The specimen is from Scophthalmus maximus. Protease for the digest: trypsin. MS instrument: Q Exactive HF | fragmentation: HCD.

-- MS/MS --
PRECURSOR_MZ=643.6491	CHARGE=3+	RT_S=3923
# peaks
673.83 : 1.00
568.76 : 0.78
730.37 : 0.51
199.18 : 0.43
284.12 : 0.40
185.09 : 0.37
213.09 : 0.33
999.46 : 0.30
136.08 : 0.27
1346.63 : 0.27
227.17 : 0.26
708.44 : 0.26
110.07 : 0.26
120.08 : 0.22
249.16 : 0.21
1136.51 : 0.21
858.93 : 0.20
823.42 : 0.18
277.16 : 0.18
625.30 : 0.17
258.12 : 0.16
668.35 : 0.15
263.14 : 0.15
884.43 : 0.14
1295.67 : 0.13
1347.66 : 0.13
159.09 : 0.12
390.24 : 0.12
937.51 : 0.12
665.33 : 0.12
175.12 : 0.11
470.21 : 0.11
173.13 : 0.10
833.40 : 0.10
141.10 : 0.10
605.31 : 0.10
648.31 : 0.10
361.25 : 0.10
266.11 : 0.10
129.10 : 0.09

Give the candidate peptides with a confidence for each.
DPAWLPIHDTDFAFQR
Certainty: 99%
Next best: none in contention

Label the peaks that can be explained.
110.07 (imm H), 120.08 (imm F), 159.09 (imm W), 175.12 (y1), 185.09 (a2), 213.09 (b2), 258.12 (AW internal), 266.11 (b3-H2O), 284.12 (b3), 470.21 (b4), 568.76 (y9++), 605.31 (y15+++), 625.30 (y10++), 668.35 (y5), 673.83 (y11++), 730.37 (y12++), 858.93 (y14++), 884.43 (y7), 999.46 (y8), 1136.51 (y9)